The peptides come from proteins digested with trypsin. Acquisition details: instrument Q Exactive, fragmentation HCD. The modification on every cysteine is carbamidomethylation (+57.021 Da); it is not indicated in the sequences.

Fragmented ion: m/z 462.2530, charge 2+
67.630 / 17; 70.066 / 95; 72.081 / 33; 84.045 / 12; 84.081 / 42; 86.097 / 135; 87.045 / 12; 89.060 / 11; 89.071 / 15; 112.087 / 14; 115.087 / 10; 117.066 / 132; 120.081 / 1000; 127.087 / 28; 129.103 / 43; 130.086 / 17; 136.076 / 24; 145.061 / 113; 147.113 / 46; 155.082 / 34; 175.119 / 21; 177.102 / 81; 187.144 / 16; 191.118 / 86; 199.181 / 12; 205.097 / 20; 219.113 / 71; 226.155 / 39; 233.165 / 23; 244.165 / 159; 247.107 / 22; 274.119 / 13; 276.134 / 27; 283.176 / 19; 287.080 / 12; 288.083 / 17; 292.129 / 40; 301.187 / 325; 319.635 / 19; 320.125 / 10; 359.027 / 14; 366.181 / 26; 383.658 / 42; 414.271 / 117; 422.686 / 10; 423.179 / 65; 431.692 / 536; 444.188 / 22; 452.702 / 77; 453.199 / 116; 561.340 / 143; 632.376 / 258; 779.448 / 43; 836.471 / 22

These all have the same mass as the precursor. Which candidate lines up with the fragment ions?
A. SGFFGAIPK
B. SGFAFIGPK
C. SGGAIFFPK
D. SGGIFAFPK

B = SGFAFIGPK.

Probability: 99%
Peak identities:
70.066 → P immonium
84.081 → K-17 immonium
86.097 → L/I immonium
117.066 → a2
120.081 → F immonium
127.087 → int(GP-28)
129.103 → y1-18
130.086 → y1-17
145.061 → b2
147.113 → y1
155.082 → int(GP)
177.102 → int(GF-28)
191.118 → int(FA-28)
205.097 → int(GF)
219.113 → int(FA)
226.155 → y2-18
244.165 → y2
274.119 → b3-18
276.134 → int(GFA)
283.176 → y3-18
292.129 → b3
301.187 → y3
366.181 → int(FAF)
414.271 → y4
561.340 → y5
632.376 → y6
779.448 → y7
836.471 → y8